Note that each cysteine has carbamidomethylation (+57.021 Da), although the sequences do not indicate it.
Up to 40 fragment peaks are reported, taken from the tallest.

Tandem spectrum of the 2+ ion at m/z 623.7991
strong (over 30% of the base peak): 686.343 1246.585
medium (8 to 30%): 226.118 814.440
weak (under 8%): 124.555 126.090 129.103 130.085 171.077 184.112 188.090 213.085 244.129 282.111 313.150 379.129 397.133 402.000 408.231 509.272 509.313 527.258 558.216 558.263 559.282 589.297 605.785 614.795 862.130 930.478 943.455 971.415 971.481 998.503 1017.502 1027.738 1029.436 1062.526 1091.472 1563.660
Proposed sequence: (ac)-STSDKPEVGER
ID confidence: near certain, 98%
Monoisotopic mass: 1245.5837 Da
Precursor mass error: -0.1 ppm
Intensity explained: 50%
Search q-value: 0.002
Source protein: Uncharacterized protein LOC101497922 (LOC101497922, A0A1S3EHJ7)
Residues: 2-12
Protein's organism: Cicer arietinum
Residues the ladder does not order: T2-D4, E7-G9, E10-R11
Explained peaks: b2-H2O+ 213.09, internal-DK 244.13, y10++ 559.28, y5+ 589.30, precursor-H2O++ 614.80, y6+ 686.34, y7+ 814.44, b9+ 943.46, y9-H2O+ 998.50

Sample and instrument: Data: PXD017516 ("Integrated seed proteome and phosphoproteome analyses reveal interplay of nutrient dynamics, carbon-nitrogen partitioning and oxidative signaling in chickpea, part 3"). Sampled organism(s): Cicer arietinum. The sample was digested using trypsin. Acquired on TripleTOF 6600.